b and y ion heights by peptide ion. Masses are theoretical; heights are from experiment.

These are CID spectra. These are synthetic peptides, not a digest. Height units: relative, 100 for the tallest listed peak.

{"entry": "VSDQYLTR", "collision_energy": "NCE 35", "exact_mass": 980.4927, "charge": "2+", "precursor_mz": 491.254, "msms": {"175.119": [9, "y1"], "187.108": [30, "b2"], "276.167": [50, "y2"], "302.135": [8, "b3"], "340.690": [4, "y5++"], "389.251": [54, "y3"], "398.203": [12, "y6++"], "430.193": [19, "b4"], "441.719": [17, "y7++"], "552.314": [65, "y4"], "593.257": [17, "b5"], "680.373": [29, "y5"], "706.341": [18, "b6"], "795.400": [100, "y6"], "807.388": [4, "b7"], "882.432": [49, "y7"]}}

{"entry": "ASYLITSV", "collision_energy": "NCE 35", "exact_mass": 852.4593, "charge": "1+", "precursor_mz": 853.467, "msms": {"322.140": [13, "b3"], "419.250": [9, "y4"], "435.224": [46, "b4"], "532.334": [9, "y5"], "548.308": [100, "b5"], "649.356": [65, "b6"], "695.397": [13, "y6"], "736.388": [88, "b7"], "782.429": [3, "y7"]}}

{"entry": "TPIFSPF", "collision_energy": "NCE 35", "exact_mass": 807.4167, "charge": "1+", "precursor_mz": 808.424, "msms": {"263.139": [19, "y2"], "312.192": [8, "b3"], "350.171": [8, "y3"], "459.260": [25, "b4"], "497.239": [5, "y4"], "546.292": [100, "b5"], "643.345": [2, "b6"], "707.376": [2, "y6"]}}

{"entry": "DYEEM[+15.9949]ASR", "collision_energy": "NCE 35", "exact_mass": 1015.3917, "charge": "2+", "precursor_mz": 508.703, "msms": {"175.119": [17, "y1"], "240.615": [4, "y4++"], "262.151": [23, "y2"], "279.098": [38, "b2"], "305.137": [2, "y5++"], "333.188": [19, "y3"], "369.658": [21, "y6++"], "451.190": [15, "y7++"], "480.223": [25, "y4"], "537.183": [6, "b4"], "609.266": [62, "y5"], "684.218": [8, "b5"], "738.309": [100, "y6"], "755.255": [21, "b6"], "842.287": [15, "b7"]}}

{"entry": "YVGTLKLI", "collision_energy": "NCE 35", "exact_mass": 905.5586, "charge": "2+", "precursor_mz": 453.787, "msms": {"132.102": [1, "y1"], "245.186": [3, "y2"], "263.139": [36, "b2"], "320.160": [2, "b3"], "322.721": [1, "y6++"], "373.281": [4, "y3"], "388.239": [8, "b7++"], "421.208": [4, "b4"], "486.365": [5, "y4"], "534.292": [2, "b5"], "587.413": [3, "y5"], "644.434": [100, "y6"], "662.387": [5, "b6"], "743.503": [2, "y7"], "775.471": [13, "b7"]}}